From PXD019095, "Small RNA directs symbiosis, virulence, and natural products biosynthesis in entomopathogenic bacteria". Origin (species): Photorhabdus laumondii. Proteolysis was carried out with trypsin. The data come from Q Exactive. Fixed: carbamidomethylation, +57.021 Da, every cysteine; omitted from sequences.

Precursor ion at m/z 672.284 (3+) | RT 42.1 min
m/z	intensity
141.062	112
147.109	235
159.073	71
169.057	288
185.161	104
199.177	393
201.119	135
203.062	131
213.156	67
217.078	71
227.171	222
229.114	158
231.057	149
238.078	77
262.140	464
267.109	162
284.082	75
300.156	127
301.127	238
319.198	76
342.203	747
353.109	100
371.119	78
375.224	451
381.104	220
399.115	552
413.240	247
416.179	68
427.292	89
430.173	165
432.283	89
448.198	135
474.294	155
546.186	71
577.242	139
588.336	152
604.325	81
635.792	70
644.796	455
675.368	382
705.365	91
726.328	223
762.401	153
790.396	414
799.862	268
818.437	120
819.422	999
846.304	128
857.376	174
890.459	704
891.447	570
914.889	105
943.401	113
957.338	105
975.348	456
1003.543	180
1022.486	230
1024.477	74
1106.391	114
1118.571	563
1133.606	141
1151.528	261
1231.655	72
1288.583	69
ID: EGN[Deamidated]DFYHEMTDSNVLDK
Match confidence: 0.90
Molecular formula: C85H123N21O34S | Monoisotopic mass: 2013.8262 Da | Bonds covered: 15 of 16 | Protein match: ATP synthase subunit beta (atpD, Q7NA94) | Residues: 186-202 | Taxon: Photorhabdus laumondii | Observed mass: 2013.830 Da
Explained peaks: internal VL-CO (185.16); internal LD-CO (201.12); internal DS (203.06); internal VL (213.16); internal TD (217.08); internal LD (229.11); internal N[Deamidated]D (231.06); y_2 (262.14); internal HE (267.11); internal YH (301.13); y_3 (375.22); b_4-H2O (399.12); internal DSNV (416.18); internal YHE (430.17); internal FYH (448.20); y_4 (474.29); b_5-H2O (546.19); internal FYHE (577.24); y_5 (588.34); y_11-H2O^2 (635.79); y_11^2 (644.80); y_6 (675.37); y_12^2 (726.33); y_7 (790.40); y_13^2 (799.86); b_7-H2O (846.30); y_14^2 (857.38); y_8 (891.45); y_15^2 (914.89); y_16^2 (943.40); b_8-H2O (975.35); y_9 (1022.49); b_9-H2O (1106.39); y_10 (1151.53); y_11 (1288.58)